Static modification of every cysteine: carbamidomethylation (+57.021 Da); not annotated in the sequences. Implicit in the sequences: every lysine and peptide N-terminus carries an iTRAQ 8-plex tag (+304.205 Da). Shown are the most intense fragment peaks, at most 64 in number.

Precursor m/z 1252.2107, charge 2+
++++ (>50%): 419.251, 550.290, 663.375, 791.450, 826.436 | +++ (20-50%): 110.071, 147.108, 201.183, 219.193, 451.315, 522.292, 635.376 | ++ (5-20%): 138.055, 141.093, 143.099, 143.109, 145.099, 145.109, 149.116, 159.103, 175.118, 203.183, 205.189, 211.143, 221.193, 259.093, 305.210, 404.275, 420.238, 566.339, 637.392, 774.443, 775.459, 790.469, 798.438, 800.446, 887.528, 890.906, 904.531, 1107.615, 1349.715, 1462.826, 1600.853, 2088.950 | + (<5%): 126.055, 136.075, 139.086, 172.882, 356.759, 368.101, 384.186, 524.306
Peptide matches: {"NMLYPLALELHIPQDK": "99%"}
Elemental formula: C101[13C]14H187N27[15N]2O30S
Theoretical neutral mass: 2502.4130 Da
Share of listed intensity explained: 60%
Bond coverage: 10 of 15
Neutral mass: 2502.407 Da
Stretches of unproven order: P5-A7, L8-L10, P13-Q14
Fragment matches: [(791.450, "y_4"), (663.375, "b_3"), (826.436, "b_4"), (550.290, "b_2"), (419.251, "b_1"), (451.315, "y_1"), (110.071, "immonium H"), (635.376, "a_3"), (522.292, "a_2"), (798.438, "a_4"), (904.531, "y_5"), (800.446, "b_11++"), (305.210, "cleaved tag"), (1462.826, "b_10"), (1107.615, "b_7"), (211.143, "int PL"), (566.339, "y_2"), (524.306, "int PLALE"), (136.075, "immonium Y")]

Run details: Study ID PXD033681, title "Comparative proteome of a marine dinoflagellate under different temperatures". Sample source (organism): Prorocentrum donghaiense. Recorded for this sample: material: cells; medium: K medium in filtered seawater (30 psu); itraq mix: 19, 22, 25 and 28 °C, two biological replicates each. Protease for the digest: trypsin. Run on Q Exactive, fragmented with HCD.